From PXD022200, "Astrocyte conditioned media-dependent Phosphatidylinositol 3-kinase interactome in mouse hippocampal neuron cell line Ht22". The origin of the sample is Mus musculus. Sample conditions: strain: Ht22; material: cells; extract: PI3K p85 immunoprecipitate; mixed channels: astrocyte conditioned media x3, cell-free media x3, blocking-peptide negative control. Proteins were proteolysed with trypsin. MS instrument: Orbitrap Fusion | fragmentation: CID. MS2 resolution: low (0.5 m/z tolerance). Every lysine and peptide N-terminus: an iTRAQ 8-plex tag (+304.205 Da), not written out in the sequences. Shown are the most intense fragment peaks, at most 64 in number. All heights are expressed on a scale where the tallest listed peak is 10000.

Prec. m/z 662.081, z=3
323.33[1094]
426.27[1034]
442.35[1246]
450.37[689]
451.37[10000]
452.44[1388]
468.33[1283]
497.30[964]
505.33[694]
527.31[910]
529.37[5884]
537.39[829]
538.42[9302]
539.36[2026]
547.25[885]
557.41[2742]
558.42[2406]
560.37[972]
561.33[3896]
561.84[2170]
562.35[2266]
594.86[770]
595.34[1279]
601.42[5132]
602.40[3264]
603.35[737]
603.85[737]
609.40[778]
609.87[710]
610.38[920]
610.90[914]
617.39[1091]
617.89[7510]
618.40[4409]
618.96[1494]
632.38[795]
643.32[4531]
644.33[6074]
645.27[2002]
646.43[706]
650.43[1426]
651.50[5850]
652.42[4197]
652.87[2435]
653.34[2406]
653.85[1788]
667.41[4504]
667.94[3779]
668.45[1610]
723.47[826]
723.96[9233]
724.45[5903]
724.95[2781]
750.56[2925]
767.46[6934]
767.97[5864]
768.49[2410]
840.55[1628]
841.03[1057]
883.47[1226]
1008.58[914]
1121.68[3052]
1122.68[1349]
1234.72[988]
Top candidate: VLTQDFLIVISK 99%
Mods: only the fixed ones; Calculated monoisotopic mass: 1983.2230 Da; Bonds covered: 6 of 11; Source protein: Phosphatidylinositol 4,5-bisphosphate 3-kinase catalytic subunit alpha isoform (Pik3ca, P42337); Residues: 955-966; Taxon: Mus musculus; Observed mass: 1983.221 Da; Termini: one end was not made by the enzyme; Residues whose order the peaks leave open: V1-F6
Assigned peaks: 451.37 -> y(1)+ | 452.44 -> y(1)+ 13C | 538.42 -> y(2)+ | 539.36 -> y(2)+ 13C | 561.33 -> b(7)++ | 610.90 -> y(8)-H2O++ | 617.89 -> b(8)++ | 651.50 -> y(3)+ | 667.41 -> b(9)++ | 723.96 -> b(10)++ | 750.56 -> y(4)+ | 767.46 -> b(11)++ | 1008.58 -> b(6)+ | 1121.68 -> b(7)+ | 1122.68 -> b(7)+ 13C | 1234.72 -> b(8)+